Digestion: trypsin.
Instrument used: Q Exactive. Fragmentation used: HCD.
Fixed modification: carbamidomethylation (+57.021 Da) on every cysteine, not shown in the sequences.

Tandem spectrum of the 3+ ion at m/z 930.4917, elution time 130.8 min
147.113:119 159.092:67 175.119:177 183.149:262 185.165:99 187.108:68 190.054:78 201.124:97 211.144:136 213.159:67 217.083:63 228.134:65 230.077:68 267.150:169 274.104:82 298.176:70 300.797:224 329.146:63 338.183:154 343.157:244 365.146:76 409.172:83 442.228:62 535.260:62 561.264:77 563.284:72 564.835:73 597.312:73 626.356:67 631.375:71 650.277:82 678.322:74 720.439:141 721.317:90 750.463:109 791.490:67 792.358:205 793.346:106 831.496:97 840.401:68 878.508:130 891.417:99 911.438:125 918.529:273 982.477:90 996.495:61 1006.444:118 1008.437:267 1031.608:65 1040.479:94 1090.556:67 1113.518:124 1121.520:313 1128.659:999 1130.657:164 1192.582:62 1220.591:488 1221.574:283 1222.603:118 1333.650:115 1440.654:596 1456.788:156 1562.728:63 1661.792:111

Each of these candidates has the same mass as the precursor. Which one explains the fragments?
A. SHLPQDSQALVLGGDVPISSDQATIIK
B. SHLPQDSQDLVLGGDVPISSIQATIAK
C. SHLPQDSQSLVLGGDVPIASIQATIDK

The answer is B, SHLPQDSQDLVLGGDVPISSIQATIAK. In terms of matched b and y ions, the counts are 4 for A, 18 for B and 5 for C.

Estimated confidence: very high
Assigned peaks: 147.113 y1 | 631.375 y6 | 831.496 y8 | 918.529 y9 | 1031.608 y10 | 1128.659 y11 | 564.835 y11²⁺ | 1456.788 y15 | 338.183 b3 | 563.284 b5 | 678.322 b6 | 1008.437 b9 | 1121.520 b10 | 561.264 b10²⁺ | 1220.591 b11 | 1333.650 b12 | 1562.728 b15 | 1661.792 b16 | 201.124 y2-NH3 | 183.149 internal LP-CO | 185.165 internal LV-CO | 211.144 internal LP | 213.159 internal LV | 228.134 internal LGG | 230.077 internal GGD | 298.176 internal PIS | 329.146 internal GGDV